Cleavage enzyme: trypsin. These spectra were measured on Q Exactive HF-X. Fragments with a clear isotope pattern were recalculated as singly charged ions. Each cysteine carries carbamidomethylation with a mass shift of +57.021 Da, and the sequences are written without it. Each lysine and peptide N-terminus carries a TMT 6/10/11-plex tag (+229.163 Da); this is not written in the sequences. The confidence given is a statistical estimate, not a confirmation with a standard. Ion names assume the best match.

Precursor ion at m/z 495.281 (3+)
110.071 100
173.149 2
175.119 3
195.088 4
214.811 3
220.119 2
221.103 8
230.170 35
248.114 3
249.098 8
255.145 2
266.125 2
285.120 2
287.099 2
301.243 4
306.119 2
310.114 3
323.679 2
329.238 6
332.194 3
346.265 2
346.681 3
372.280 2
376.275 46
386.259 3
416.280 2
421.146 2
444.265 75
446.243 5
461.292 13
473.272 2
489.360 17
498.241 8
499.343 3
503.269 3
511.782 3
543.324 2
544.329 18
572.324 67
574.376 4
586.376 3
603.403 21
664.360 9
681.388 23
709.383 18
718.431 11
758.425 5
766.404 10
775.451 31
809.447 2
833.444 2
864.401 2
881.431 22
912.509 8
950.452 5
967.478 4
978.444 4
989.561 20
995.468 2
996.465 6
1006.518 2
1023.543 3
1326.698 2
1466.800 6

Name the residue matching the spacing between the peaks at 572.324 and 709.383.
A residue mass of 137.059, that of histidine (H), matches the observed gap of 137.059.

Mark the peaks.
110.07 imm(H)
195.09 int. HG
230.17 intact tag
266.13 int. QH
287.10 int. GDN
301.24 a1
310.11 int. HGD
329.24 b1
346.68 b4-NH3(2+)
376.28 y1
444.27 b2
489.36 y2
498.24 b7(2+)
511.78 y7-H2O(2+)
544.33 a3
572.32 b3
586.38 y3-NH3
603.40 y3
681.39 a4
709.38 b4
718.43 y4
758.43 y5-NH3
766.40 b5
775.45 y5
864.40 b6-NH3
881.43 b6
912.51 y6
967.48 a7
978.44 b7-NH3
995.47 b7
1023.54 y7-NH3

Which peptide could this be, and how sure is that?
VDQHGDNLK (confidence 99%)

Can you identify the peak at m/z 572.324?
Peak m/z 572.324 -> b3: the first 3 residues (VDQ), charge 1+.

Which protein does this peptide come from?
Keratin, type II cytoskeletal 4 (KRT4, P19013), residues 341 to 349.